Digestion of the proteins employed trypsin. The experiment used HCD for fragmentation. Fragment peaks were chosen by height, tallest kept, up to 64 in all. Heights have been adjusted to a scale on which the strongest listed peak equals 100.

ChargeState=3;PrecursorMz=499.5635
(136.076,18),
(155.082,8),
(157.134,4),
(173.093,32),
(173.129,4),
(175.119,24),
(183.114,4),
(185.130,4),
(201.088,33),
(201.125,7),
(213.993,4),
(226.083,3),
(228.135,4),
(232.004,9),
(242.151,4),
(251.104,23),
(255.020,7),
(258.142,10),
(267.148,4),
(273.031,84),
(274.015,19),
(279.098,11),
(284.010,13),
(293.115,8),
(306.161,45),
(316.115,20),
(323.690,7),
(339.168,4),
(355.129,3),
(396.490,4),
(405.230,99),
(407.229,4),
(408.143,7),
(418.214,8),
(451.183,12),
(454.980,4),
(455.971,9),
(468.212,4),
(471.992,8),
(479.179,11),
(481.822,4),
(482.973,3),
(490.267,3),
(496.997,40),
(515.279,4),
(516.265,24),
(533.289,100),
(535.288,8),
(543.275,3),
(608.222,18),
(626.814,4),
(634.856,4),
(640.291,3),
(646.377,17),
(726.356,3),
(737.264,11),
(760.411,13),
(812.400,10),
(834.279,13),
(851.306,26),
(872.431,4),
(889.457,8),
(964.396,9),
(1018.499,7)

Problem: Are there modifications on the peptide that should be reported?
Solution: No reportable modification.

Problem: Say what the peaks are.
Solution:
- 175.12: y1
- 306.16: y2
- 405.23: y3
- 533.29: y4
- 267.15: y4++
- 646.38: y5
- 323.69: y5++
- 760.41: y6
- 889.46: y7
- 1018.50: y8
- 201.09: b2
- 316.12: b3
- 479.18: b4
- 608.22: b5
- 737.26: b6
- 851.31: b7
- 964.40: b8
- 515.28: y4-H2O
- 516.27: y4-NH3
- 872.43: y7-NH3
- 640.29: y10-NH3++
- 834.28: b7-NH3
- 173.09: a2
- 451.18: a4
- 228.14: internal NL
- 242.15: internal LQ
- 251.10: internal DY-CO
- 279.10: internal DY
- 293.12: internal YE
- 408.14: internal EDY
- 136.08: immonium Y

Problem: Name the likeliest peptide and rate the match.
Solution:
- AEDYEENLQVMR, probability 99%

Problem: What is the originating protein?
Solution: Kinesin-like protein KIF23 (KIF23, Q02241), residues 417 to 428.

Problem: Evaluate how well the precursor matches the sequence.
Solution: The error is +4.9 ppm relative to the theoretical m/z of 499.5610.